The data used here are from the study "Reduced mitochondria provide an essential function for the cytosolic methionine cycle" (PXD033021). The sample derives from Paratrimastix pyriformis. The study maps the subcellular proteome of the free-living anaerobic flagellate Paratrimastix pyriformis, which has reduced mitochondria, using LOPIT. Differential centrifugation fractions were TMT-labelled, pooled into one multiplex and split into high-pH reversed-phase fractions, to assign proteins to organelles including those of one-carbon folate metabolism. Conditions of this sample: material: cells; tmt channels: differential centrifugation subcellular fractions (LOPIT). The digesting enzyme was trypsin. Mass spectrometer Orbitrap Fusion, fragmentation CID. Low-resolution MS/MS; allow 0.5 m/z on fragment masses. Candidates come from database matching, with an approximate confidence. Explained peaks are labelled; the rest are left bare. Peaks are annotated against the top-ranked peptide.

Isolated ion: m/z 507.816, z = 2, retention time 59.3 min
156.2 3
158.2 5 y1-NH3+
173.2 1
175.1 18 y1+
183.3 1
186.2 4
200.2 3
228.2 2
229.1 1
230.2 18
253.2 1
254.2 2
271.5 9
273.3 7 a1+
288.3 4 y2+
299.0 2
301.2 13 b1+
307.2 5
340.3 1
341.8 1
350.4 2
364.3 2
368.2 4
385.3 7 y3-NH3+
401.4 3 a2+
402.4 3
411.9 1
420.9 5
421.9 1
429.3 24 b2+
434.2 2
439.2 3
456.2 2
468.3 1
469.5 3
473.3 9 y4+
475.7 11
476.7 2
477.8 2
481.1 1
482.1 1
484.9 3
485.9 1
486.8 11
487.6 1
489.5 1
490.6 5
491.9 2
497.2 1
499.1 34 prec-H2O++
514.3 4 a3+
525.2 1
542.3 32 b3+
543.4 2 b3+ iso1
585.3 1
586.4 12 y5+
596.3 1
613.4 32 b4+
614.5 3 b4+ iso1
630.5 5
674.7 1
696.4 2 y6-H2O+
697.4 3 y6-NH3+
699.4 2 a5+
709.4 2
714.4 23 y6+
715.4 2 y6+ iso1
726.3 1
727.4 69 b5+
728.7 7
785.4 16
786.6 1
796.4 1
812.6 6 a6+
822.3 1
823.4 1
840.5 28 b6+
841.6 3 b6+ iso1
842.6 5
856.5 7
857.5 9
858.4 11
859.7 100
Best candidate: [+229.1629]-AQLANIR
Estimated probability: 0.99
Modified residues: a TMT 6/10/11-plex tag on the N-terminus
Elemental formula: C41[13C]4H80N13[15N]O12
Theoretical neutral mass: 1013.6185 Da
Explained intensity: 54%
Cleavages seen: 6 of 6
Observed mass: 1013.617 Da
Order not shown by the fragments: none